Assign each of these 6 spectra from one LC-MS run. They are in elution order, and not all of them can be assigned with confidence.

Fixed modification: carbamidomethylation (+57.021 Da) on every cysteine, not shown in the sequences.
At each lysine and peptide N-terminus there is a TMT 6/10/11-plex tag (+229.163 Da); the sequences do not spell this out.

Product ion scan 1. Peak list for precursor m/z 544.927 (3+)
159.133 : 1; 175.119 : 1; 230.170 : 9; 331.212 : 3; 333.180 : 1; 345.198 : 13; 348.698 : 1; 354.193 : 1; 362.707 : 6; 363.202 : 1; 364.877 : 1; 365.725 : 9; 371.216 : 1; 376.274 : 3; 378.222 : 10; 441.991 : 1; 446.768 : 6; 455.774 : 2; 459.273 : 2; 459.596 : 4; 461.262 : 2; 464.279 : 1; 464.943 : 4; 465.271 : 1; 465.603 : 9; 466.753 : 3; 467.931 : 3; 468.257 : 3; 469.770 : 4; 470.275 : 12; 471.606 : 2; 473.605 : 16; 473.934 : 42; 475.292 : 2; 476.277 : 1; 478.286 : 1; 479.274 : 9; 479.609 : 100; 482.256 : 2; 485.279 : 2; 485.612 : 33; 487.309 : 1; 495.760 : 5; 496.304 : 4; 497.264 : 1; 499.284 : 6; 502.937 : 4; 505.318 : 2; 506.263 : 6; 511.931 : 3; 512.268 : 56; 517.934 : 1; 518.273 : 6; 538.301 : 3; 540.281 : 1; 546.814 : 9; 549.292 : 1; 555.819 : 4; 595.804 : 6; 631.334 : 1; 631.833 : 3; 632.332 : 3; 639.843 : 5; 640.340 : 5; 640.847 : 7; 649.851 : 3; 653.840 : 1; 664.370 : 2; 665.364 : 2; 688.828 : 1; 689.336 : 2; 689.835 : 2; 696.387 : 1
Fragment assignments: precursor-H3PO4^3 = 512.268; b1 = 345.198; tag ion = 230.170; y4-H3PO4^2 = 365.725; y7-H3PO4^2 = 595.804; y3^2 = 331.212; y1 = 376.274; y2 = 505.318; b2 = 482.256; y2-H2O = 487.309; b4-H3PO4^2 = 354.193
Match: DHS[+79.9663]RS[+79.9663]REK
ID confidence: 99%
Taxon: Mus musculus
Stretches of unproven order: S3-S5

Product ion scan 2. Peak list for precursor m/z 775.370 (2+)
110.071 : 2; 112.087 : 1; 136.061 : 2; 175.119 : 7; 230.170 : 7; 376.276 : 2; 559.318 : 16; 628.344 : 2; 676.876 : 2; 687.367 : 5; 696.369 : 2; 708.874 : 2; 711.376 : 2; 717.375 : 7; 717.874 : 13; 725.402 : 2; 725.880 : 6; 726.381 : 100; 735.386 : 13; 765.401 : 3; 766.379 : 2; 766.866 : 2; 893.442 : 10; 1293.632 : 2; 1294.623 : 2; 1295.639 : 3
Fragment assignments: precursor-H3PO4^2 = 726.381; y5 = 559.318; b7-H3PO4 = 893.442; y1 = 175.119; tag ion = 230.170; b5 = 687.367; y7-H3PO4 = 765.401; precursor-H2O^2 = 766.379; precursor-NH3^2 = 766.866; H immonium = 110.071; y6-H3PO4 = 628.344; R-NH3 immonium = 112.087
Match: GNSAQHS[+79.9663]PSSLR
ID confidence: 90%
Taxon: Mus musculus
Stretches of unproven order: G1-Q5, H6-S7, P8-L11

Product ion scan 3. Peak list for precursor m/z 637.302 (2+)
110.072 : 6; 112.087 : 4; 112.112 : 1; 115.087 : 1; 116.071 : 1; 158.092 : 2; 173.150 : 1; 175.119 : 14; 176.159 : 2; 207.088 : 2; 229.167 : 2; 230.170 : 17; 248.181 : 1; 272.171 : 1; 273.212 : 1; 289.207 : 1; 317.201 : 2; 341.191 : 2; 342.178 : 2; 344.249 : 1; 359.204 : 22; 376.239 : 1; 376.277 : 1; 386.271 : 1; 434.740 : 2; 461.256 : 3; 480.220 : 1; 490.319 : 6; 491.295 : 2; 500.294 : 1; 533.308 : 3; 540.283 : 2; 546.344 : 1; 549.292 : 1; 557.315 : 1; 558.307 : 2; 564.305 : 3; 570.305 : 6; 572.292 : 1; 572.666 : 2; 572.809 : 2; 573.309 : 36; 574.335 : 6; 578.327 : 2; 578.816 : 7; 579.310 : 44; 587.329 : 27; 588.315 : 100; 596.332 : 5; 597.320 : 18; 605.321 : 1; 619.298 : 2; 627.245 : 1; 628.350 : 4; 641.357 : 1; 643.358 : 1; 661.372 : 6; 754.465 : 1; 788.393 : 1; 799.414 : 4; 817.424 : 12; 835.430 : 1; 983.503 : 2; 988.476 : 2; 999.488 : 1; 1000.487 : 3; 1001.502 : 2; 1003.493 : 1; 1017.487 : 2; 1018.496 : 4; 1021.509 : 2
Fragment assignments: precursor-H3PO4^2 = 588.315; y3 = 359.204; tag ion = 230.170; y1 = 175.119; b7-H3PO4 = 817.424; b5 = 661.372; b4 = 574.335; R-NH3 immonium = 112.087; b3 = 461.256; b9-H3PO4 = 1001.502; b1 = 317.201; y1-NH3 = 158.092; y3-H2O = 341.191; y3-NH3 = 342.178; a4 = 546.344; b5-H2O = 643.358; a1 = 289.207
Match: SGSISSS[+79.9663]PSR
ID confidence: 90%
Close rivals: SGSISS[+79.9663]SPSR, probability 5%
Taxon: Mus musculus
Stretches of unproven order: G2-S3, S6-S7, P8-S9

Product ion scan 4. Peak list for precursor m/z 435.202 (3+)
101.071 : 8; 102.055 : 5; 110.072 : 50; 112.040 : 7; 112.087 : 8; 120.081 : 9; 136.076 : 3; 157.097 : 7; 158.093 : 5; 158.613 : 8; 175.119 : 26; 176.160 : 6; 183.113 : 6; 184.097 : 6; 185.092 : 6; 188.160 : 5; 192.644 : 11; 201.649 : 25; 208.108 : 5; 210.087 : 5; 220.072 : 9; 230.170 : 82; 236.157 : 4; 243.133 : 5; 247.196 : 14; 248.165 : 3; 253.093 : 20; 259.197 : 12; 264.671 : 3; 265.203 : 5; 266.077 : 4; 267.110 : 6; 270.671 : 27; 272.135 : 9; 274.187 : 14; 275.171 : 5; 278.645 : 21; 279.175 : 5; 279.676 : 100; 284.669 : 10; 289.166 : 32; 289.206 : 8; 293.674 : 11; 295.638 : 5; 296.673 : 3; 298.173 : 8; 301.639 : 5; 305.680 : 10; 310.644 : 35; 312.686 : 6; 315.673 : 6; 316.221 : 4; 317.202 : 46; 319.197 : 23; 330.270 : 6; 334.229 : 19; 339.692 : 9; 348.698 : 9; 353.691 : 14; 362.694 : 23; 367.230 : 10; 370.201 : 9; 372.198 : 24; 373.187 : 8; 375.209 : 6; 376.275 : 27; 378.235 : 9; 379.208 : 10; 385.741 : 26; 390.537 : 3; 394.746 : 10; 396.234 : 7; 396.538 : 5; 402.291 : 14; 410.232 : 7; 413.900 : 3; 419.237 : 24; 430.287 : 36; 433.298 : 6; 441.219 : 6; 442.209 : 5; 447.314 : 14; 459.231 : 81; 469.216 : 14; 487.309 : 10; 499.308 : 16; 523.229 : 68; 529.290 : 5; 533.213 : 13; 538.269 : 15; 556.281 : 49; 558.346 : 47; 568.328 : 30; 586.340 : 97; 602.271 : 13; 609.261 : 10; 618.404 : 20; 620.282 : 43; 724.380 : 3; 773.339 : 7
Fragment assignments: b4-H3PO4 = 586.340; tag ion = 230.170; y4-CH4SO = 459.231; y4 = 523.229; y5-CH4SO = 556.281; b1 = 317.202; y5 = 620.282; b2 = 430.287; y5^2 = 310.644; y1 = 175.119; y3-CH4SO = 372.198; y5-CH4SO^2 = 278.645; b3-H2O = 499.308; a2 = 402.291; y5-H2O = 602.271; y2-NH3 = 272.135; a1 = 289.206; R-NH3 immonium = 112.087; y3-NH3^2 = 210.087; y5-H2O^2 = 301.639; y1-NH3 = 158.093
Match: SISS[+79.9663]PSM[+15.9949]NR
ID confidence: 65%
Close rivals: SIS[+79.9663]SPSM[+15.9949]NR, probability 35%
Taxon: Mus musculus

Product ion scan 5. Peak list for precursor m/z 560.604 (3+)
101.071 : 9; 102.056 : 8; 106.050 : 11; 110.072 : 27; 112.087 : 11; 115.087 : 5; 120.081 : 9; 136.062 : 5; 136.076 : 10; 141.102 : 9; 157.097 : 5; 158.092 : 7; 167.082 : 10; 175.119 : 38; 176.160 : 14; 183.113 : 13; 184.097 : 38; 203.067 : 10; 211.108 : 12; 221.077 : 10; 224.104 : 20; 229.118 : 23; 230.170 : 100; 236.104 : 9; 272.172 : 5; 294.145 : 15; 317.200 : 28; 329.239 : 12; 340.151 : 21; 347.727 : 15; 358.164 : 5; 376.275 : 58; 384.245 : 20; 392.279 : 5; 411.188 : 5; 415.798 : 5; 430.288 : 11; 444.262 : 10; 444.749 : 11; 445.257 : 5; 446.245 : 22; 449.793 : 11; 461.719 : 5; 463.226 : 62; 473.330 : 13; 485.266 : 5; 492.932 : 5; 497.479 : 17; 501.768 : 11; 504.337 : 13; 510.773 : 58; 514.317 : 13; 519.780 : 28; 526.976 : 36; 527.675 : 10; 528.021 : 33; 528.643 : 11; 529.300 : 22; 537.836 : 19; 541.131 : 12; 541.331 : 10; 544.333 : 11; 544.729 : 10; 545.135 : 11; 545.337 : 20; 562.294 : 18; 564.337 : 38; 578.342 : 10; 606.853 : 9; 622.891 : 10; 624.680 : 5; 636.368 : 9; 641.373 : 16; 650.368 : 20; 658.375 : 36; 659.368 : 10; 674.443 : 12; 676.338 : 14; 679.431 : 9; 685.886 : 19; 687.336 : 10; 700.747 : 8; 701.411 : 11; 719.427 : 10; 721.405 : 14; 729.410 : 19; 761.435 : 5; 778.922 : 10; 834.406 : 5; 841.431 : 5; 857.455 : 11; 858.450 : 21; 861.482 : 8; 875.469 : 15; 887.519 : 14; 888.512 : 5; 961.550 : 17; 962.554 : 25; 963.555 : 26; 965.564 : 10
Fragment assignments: tag ion = 230.170; y5 = 463.226; b4-H3PO4 = 564.337; y1 = 175.119; b2 = 384.245; y6 = 562.294; y7 = 676.338; R-NH3 immonium = 112.087; y1-NH3 = 158.092; y9 = 834.406
Match: PGPT[+79.9663]PSGTNVGSSGR
ID confidence: 75%
Close rivals: PGPTPS[+79.9663]GTNVGSSGR, probability 15%
Taxon: Mus musculus

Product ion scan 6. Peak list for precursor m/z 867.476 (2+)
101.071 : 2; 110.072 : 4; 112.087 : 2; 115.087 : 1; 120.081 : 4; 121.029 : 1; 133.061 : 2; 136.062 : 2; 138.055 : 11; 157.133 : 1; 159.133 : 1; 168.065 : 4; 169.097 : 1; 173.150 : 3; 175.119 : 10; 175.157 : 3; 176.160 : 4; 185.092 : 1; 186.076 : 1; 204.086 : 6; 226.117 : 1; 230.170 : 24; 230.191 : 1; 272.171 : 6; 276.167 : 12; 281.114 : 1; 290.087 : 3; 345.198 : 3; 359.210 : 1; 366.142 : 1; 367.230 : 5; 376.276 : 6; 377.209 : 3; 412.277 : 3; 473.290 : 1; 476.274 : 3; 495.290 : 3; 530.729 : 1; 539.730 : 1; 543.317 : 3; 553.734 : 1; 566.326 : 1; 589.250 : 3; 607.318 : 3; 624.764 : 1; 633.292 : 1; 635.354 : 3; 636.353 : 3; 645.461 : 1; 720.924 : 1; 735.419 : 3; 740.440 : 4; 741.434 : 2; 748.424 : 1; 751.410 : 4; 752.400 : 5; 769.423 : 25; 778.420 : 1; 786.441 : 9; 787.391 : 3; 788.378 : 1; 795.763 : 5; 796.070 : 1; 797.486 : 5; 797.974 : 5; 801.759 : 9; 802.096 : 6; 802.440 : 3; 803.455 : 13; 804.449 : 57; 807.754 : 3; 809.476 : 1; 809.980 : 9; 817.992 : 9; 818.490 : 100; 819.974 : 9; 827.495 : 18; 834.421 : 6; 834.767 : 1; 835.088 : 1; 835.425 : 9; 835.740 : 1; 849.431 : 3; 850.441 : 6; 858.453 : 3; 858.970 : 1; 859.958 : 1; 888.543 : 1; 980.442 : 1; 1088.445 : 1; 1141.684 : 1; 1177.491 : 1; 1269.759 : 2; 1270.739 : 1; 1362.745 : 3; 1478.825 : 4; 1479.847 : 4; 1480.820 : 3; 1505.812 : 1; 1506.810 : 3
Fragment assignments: precursor-H3PO4^2 = 818.490; tag ion = 230.170; y1 = 175.119; b1 = 367.230; H immonium = 110.072; b4-H3PO4 = 635.354; b2 = 495.290; y9-H3PO4 = 1269.759; Q immonium = 101.071; R-NH3 immonium = 112.087; y8-H3PO4 = 1141.684; y5 = 888.543; precursor-NH3^2 = 858.970; b3 = 566.326; y3 = 645.461; b5-H3PO4 = 748.424
Match: HQAS[+79.9663]INELKR
ID confidence: 99%
Taxon: Mus musculus
Stretches of unproven order: S4-I5, N6-E7, L8-K9

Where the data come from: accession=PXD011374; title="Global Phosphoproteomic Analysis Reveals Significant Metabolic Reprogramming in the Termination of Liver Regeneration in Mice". The sample originates from Mus musculus. Conditions of this sample: material: liver; extract: phosphopeptides (IMAC enrichment). The peptides result from digestion with trypsin. Acquisition: HCD on Q Exactive Plus.